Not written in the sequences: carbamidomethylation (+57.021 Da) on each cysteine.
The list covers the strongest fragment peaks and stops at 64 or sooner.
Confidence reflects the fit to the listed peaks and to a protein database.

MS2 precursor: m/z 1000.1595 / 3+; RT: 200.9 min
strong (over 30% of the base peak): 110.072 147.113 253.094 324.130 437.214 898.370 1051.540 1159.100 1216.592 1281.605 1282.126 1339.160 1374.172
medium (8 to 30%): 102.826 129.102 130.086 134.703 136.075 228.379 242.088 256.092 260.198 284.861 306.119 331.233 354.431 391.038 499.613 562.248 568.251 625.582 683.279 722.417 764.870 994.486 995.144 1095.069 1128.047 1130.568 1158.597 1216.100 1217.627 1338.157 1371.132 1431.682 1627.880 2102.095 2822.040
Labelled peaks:
147.113 y1 +K
260.198 y2 +L
331.233 y3 +A
1158.597 y22++
1216.100 y23++ +D
1281.605 y24++ +M
1338.157 y25++ +I
253.094 b2 +HD
324.130 b3 +A
437.214 b4 +I
568.251 b5 +M
683.279 b6 +D
898.370 b9 +GAS
129.102 y1-H2O
130.086 y1-NH3
306.119 b3-H2O
994.486 precursor-NH3+++
110.072 imm H
136.075 imm Y
Top candidate: HDAIMDGASPDYVLVEAEANRVAQDALK [90%]
Mods: none
Formula: C128H204N36O45S
Monoisotopic mass: 2997.4502 Da
Error: +2.2 ppm
Bond coverage: 9 of 27
Residues whose order the peaks leave open: H1-D2, G7-S9, P10-D25

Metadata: The origin of the sample is Homo sapiens. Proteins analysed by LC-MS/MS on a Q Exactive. The sample: method: Q Exactive, LC-MS/MS. Proteins were proteolysed with trypsin. The peptide ions were fragmented by HCD.